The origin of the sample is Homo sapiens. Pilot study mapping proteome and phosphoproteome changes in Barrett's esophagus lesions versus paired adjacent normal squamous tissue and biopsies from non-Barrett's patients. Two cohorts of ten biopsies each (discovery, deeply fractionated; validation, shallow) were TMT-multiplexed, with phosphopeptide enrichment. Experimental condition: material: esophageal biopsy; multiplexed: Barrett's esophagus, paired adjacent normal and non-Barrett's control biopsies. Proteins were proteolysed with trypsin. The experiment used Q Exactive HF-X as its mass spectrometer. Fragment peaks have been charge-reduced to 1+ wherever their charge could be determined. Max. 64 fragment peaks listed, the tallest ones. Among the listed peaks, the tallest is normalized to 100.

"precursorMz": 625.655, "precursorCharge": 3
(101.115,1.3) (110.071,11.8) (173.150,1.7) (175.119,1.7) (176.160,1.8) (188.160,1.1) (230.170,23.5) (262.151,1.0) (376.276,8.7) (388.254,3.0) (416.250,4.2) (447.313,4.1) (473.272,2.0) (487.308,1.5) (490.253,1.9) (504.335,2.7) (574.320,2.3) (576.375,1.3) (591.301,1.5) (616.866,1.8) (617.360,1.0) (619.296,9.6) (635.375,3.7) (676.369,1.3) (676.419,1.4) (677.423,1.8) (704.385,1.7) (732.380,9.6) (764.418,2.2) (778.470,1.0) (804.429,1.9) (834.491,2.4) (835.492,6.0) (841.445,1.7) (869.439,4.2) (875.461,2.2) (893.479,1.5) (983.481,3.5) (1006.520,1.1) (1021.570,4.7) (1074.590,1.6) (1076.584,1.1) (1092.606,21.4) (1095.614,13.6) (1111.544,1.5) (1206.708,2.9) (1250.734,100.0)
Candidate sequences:
* (+229.16)-MEELHNQEMQK(+229.16) - firm, 99%
Modified residues: a TMT 6/10/11-plex tag on the N-terminus and a TMT 6/10/11-plex tag on K11 | Elemental formula: C73[13C]8H133N19[15N]2O25S2 | Calculated monoisotopic mass: 1873.9432 Da | From protein: Splicing factor, proline- and glutamine-rich (SFPQ, P23246) | Protein positions: 549-559 | Organism: Homo sapiens | Observed mass: 1873.943 Da | Order taken from the database: M1-E2
Labelled peaks:
mz,ion
110.07,imm. H
230.17,intact tag
376.28,y1
487.31,y2-NH3
490.25,b2
504.34,y2
591.30,a3
617.36,y3-H2O
619.30,b3
635.38,y3
704.39,a4
732.38,b4
764.42,y4
841.45,a5
869.44,b5
983.48,b6
1006.52,y6
1111.54,b7